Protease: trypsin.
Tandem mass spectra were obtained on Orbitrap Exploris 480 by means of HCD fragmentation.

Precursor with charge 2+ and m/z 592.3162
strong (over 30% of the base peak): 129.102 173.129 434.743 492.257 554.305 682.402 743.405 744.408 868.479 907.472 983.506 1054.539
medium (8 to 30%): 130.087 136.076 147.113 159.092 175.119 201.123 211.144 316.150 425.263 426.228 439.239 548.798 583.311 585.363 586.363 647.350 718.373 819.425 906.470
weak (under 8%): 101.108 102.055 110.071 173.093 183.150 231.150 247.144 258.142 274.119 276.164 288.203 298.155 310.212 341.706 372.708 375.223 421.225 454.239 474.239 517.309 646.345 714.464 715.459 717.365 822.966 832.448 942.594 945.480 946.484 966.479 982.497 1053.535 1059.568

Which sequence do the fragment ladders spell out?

With a charge of 2+, the precursor at m/z 592.3162 amounts to 1182.618 Da as a neutral molecule.

y ions read from the C-terminal end; the starting point is water plus a proton (19.018):
y1 175.119: +156.101 = R
y2 288.203: +113.084 = L/I
y3 425.263: +137.060 = H
y4 554.305: +129.042 = E
y5 682.402: +128.097 = K
y6 868.479: +186.077 = W
y7 983.506: +115.027 = D
From the last y ion to the whole peptide (MH+): 200.12 = maybe L/I + S, or T + V; order not shown

Series: b; read from: N-terminus; start: a proton (1.007):
b2 201.123: +200.116 = maybe L/I + S, or T + V; order not shown
b3 316.150: +115.027 = D

Putting the steps together: {200.116}DWKEHLR. This is not a full sequence. L stands for leucine or isoleucine, which have the same mass.

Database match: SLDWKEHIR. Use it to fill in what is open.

SL accounts for the 200.116 gap (calc. 200.116).
Its calculated mass is 1182.615 Da, and the precursor gives 1182.618.

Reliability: confident
Identified fragments:
ion	m/z
a2	173.13
y7	983.51
y4	554.31
y5	682.40
y6²⁺	434.74
y7²⁺	492.26
y6	868.48
imm(W)	159.09
b3	316.15
y3	425.26
y1	175.12
b2	201.12
precursor-H2O²⁺	583.31
y8²⁺	548.80
y6-NH3²⁺	426.23
imm(K)	101.11
y2	288.20
imm(H)	110.07
y7-NH3	966.48
y5²⁺	341.71
imm(E)	102.06